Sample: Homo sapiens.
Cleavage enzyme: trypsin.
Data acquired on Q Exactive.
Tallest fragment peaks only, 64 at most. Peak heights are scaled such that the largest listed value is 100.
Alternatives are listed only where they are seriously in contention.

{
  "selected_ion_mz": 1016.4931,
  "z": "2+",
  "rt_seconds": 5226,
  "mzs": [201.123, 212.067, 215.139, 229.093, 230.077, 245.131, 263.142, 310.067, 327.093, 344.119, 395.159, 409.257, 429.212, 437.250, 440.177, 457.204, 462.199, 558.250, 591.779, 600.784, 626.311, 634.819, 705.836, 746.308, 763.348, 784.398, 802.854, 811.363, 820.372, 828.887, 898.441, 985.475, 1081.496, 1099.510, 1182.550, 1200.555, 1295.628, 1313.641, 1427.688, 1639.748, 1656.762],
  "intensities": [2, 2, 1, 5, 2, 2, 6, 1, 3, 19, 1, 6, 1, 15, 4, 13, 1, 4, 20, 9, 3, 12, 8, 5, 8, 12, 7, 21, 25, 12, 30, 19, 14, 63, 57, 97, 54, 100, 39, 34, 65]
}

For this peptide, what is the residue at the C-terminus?
L/I = leucine or isoleucine.

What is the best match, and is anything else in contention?
* SIVHPSYNSNTLNNDIML | 99%

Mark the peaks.
| m/z | ion |
|---|---|
| 201.123 | b2 |
| 215.139 | TL internal |
| 229.093 | NN internal |
| 230.077 | ND internal |
| 245.131 | y2-H2O |
| 263.142 | y2 |
| 344.119 | NND internal |
| 409.257 | a4 |
| 437.250 | b4 |
| 457.204 | LNND internal |
| 462.199 | PSYN internal |
| 591.779 | b11-H2O++ |
| 600.784 | b11++ |
| 705.836 | b13-NH3++ |
| 784.398 | b7 |
| 820.372 | b15-NH3++ |
| 828.887 | b15++ |
| 898.441 | b8 |
| 985.475 | b9 |
| 1081.496 | b10-H2O |
| 1099.510 | b10 |
| 1182.550 | b11-H2O |
| 1200.555 | b11 |
| 1295.628 | b12-H2O |
| 1313.641 | b12 |
| 1427.688 | b13 |
| 1639.748 | b15-NH3 |
| 1656.762 | b15 |

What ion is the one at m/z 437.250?
m/z 437.250 is due to b4, that is, the first 4 residues (SIVH), charge 1+.

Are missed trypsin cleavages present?
No site was missed.